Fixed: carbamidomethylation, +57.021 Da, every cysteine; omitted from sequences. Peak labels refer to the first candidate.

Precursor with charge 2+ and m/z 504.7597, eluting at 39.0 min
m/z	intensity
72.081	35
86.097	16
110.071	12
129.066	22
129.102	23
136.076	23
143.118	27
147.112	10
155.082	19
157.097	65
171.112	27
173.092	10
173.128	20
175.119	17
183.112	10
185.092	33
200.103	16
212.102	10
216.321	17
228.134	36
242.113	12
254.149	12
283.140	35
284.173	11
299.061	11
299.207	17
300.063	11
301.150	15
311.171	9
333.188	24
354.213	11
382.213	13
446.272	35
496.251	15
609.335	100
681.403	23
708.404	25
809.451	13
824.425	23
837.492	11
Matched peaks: y1 +R (175.119); y3 +AS (333.188); y4 +Y (496.251); y5 +L (609.335); y8 +GSA (824.425); b2 +[+26.0157]-SA (185.092); b3 +G (242.113); a2 (157.097); immonium L/I (86.097); immonium Y (136.076)
Candidate: [+26.0157]-SAGSALYASR 0.85
Explained intensity: 38%
Cleavages seen: 6 of 9
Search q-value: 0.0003
Protein: Mannose-1-phosphate guanylyltransferase regulatory subunit alpha (Gmppa, Q922H4)
Position in protein: 250-259

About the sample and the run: The specimen is from Mus musculus. Experimental condition: strain: C57BL/6; material: jejunum enterocytes. The proteins had been digested by trypsin. Frag. method: HCD.